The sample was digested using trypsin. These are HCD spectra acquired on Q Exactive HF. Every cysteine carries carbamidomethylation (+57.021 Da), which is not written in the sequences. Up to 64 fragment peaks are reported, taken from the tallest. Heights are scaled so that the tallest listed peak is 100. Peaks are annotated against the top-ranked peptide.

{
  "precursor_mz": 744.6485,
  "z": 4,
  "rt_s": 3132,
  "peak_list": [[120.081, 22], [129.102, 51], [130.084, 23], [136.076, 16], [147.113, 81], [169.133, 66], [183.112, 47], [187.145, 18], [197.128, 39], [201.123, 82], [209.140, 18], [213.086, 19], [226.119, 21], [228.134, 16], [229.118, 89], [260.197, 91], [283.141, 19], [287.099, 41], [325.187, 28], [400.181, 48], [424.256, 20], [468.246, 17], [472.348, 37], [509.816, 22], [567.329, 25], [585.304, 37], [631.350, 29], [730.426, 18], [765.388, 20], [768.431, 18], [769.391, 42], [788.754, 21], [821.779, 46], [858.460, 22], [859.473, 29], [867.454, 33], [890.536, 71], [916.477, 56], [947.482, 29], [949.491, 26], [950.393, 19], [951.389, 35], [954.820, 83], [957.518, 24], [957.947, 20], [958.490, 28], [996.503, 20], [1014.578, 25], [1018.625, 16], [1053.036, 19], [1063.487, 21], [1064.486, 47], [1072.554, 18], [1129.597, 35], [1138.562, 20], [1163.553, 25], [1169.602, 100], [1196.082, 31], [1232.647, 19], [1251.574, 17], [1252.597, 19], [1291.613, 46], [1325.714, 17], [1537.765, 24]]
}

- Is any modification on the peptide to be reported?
  No, there is none to report.

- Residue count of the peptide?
  27 residues.

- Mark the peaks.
  y1 at 147.113, y2 at 260.197, y4 at 472.348, y8 at 890.536, y9 at 1018.625, y9^2 at 509.816, y10^2 at 567.329, y14 at 1537.765, y14^2 at 769.391, y16^2 at 867.454, y21^3 at 788.754, y22^3 at 821.779, y23^3 at 859.473, y25^3 at 916.477, y26^3 at 954.820, b2 at 229.118, b4 at 400.181, b23^2 at 1252.597, y1-H2O at 129.102, y1-NH3 at 130.084, y16-H2O^2 at 858.460, a2 at 201.123, internal PV-CO at 169.133, internal PV at 197.128, internal NL at 228.134, internal DGN at 287.099, imm(F) at 120.081, imm(Y) at 136.076

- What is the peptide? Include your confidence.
  IDGNLVIRPYTPVSSDDDKGFVDLVIK (firm)

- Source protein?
  NADH-cytochrome b5 reductase 3 (CYB5R3, P07514), residues 85 to 111.